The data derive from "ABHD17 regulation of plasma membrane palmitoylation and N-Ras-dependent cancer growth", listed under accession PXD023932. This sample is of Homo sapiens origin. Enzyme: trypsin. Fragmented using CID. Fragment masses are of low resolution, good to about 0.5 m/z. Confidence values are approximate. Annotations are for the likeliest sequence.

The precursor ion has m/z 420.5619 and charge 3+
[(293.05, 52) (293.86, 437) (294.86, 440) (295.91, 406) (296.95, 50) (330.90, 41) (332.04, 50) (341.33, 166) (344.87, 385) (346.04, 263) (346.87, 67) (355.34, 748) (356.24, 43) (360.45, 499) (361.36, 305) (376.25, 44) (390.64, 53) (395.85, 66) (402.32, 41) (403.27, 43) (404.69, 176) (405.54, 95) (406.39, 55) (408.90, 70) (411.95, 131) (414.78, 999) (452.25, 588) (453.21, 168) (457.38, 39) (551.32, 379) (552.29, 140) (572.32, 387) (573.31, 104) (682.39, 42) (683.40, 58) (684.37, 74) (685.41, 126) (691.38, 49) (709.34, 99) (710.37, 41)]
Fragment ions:
344.87,y5^2+
355.34,b4^2+
402.32,y6^2+
404.69,b5^2+
414.78,precursor-18^3+
452.25,y3
453.21,y3 isotope
457.38,b2
551.32,y4
552.29,y4 isotope
572.32,b3
573.31,b3 isotope
691.38,b4-18
709.34,b4
710.37,b4 isotope
Rank 1: [+229.1629]-NLDHVYNR
Conf.: 0.95
Other contenders: -
Modifications: a TMT 6/10/11-plex tag on the N-terminus; Theoretical neutral mass: 1258.6621 Da; Mass error: +1.4 ppm; Backbone bonds with an ion: 4 of 7; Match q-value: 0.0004; Stretches of unproven order: N1-L2, Y6-R8